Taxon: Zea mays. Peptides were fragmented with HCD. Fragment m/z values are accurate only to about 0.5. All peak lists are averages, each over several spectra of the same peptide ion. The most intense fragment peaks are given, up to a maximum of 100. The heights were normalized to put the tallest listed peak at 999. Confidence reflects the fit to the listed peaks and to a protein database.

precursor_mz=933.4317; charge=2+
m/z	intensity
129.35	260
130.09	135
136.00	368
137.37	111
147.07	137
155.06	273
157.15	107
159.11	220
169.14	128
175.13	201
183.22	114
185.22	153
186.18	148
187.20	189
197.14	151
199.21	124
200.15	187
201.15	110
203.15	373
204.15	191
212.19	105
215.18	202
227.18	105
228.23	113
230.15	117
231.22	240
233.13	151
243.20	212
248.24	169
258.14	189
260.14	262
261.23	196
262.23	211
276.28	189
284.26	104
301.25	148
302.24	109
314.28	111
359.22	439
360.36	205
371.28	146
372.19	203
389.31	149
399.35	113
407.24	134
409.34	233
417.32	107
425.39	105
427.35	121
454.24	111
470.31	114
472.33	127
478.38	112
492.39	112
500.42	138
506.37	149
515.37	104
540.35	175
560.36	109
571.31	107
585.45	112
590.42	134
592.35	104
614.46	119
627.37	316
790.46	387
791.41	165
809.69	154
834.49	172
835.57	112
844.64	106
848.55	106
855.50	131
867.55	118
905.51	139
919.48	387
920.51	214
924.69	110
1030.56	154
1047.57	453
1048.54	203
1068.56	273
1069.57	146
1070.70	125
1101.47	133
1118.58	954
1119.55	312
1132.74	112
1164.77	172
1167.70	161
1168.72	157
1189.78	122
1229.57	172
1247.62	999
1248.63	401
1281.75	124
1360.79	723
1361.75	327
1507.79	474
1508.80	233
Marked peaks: y1 175.13, y2 262.23, y3 409.34, y4 540.35, y5 627.37, y6 790.46, y7 919.48, y8 1047.57, y9 1118.58, y10 1247.62, y11 1360.79, y12 1507.79, b2 231.22, b3 359.22, b4 506.37, y1-H2O 157.15, y8-NH3 1030.56, y10-H2O 1229.57, a2 203.15, a4 478.38, p-H2O 2+ 924.69, Y immonium 136.00, y6 isotope 791.41, y7 isotope 920.51, y8 isotope 1048.54, y9 isotope 1119.55, y10 isotope 1248.63, y11 isotope 1361.75, y12 isotope 1508.80
Peptide call: VMQFLEAQEYSMFSR
Estimated confidence: 99%
Other candidates: none found
Modified residues: none
Calculated mass: 1864.8488 Da
Backbone bonds with an ion: 13 of 14
Order not fixed by the main ion series: V1-M2